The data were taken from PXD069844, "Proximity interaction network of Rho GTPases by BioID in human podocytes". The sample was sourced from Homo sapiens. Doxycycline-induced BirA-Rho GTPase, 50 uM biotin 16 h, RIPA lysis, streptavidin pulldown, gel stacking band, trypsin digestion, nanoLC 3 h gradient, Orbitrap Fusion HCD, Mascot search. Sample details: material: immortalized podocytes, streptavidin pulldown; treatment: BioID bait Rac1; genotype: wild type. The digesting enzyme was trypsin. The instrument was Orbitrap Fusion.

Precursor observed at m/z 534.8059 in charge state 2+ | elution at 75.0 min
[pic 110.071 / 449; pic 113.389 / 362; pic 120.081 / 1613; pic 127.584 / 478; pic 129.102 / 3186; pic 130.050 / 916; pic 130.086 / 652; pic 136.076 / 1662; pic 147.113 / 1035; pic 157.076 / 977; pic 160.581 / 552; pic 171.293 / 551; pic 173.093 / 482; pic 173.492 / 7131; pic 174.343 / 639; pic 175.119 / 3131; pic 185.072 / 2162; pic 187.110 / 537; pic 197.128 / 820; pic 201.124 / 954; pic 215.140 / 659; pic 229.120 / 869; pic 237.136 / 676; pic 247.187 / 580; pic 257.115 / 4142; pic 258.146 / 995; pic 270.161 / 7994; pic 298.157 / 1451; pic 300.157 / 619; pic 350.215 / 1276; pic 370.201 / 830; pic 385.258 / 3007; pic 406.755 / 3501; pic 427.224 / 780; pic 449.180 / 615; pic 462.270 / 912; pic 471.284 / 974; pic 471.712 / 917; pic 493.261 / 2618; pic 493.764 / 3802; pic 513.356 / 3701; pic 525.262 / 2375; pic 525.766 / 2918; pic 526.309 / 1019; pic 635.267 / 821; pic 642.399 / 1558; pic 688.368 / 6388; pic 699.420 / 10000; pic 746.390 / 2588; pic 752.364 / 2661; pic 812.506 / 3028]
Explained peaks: 175.119 (y1 +R), 385.258 (y3 +PL), 513.356 (y4 +K), 642.399 (y5 +E), 699.420 (y6 +G), 350.215 (y6^2), 812.506 (y7 +L), 406.755 (y7^2), 471.284 (y8^2 +E), 257.115 (b2 +[Formyl]-VE), 370.201 (b3 +L), 427.224 (b4 +G), 462.270 (y8-18^2), 229.120 (a2), 300.157 (internal ELG)
Top candidate: [Formyl]-VELGEKPLR
Assignment confidence: 0.85
Next best: something unlisted (prob. 0.15)
Precursor error: -0.2 ppm; Bonds covered: 7 of 8; Protein's organism: Homo sapiens; Order taken from the database: P7-L8